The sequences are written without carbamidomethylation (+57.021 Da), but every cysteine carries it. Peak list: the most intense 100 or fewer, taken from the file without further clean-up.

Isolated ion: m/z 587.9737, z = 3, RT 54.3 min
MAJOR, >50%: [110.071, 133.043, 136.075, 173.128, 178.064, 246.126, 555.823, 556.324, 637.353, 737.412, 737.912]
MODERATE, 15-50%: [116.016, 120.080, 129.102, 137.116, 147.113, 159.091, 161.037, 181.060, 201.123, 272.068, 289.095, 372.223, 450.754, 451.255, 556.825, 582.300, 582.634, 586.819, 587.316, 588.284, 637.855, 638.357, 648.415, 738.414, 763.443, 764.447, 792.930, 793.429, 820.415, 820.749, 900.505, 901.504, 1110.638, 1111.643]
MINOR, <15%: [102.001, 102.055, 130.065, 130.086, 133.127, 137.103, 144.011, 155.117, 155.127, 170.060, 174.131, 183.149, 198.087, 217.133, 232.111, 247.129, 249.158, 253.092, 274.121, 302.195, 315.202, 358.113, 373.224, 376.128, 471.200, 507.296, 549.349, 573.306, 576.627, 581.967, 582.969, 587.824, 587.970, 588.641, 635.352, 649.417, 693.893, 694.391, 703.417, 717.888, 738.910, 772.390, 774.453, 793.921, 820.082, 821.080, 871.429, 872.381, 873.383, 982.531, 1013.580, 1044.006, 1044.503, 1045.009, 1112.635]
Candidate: CQSIYPLHDVFVRK
Posterior probability: 99%
Also possible: none
Modifications: only the fixed ones
Elemental formula: C80H124N22O21S
Theoretical neutral mass: 1760.9032 Da
Error: -2.2 ppm
Explained intensity: 67%
Bonds covered: 10 of 13
Protein match: Small ribosomal subunit protein eS1 (RPS3A, P61247)
Organism: Homo sapiens
Order not shown by the fragments: C1-Q2, F11-R13
Peak identities: [(147.11, "y1"), (549.35, "y4"), (648.42, "y5"), (763.44, "y6"), (900.51, "y7"), (450.75, "y7++"), (1013.58, "y8"), (507.30, "y8++"), (1110.64, "y9"), (555.82, "y9++"), (637.35, "y10++"), (693.89, "y11++"), (737.41, "y12++"), (289.10, "b2"), (376.13, "b3"), (129.10, "y1-H2O"), (130.09, "y1-NH3"), (792.93, "y13-NH3++"), (272.07, "b2-NH3"), (358.11, "b3-H2O"), (471.20, "b4-H2O"), (133.04, "a1"), (581.97, "prec-H2O+++"), (582.30, "prec-NH3+++"), (587.97, "prec+++"), (173.13, "int SI-CO"), (201.12, "int SI"), (253.09, "int HD"), (110.07, "imm(H)"), (120.08, "imm(F)"), (136.08, "imm(Y)"), (174.13, "int SI-CO iso1"), (451.26, "y7++ iso1"), (556.32, "y9++ iso1"), (556.83, "y9++ iso2"), (582.63, "prec-NH3+++ iso1"), (582.97, "prec-NH3+++ iso2"), (637.86, "y10++ iso1"), (638.36, "y10++ iso2"), (649.42, "y5 iso1"), (694.39, "y11++ iso1"), (737.91, "y12++ iso1"), (738.41, "y12++ iso2"), (738.91, "y12++ iso3"), (764.45, "y6 iso1"), (793.43, "y13-NH3++ iso1"), (901.50, "y7 iso1"), (1111.64, "y9 iso1")]

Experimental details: The sample analysed here came from Homo sapiens. Sample conditions: extract: whole proteome; method: triplex SILAC (light/medium/heavy), basic reversed-phase fractionation, Q Exactive; silac mix: light lenalidomide 1 uM, medium lenalidomide 10 uM, heavy DMSO; fraction: 20. Fragmentation type: HCD.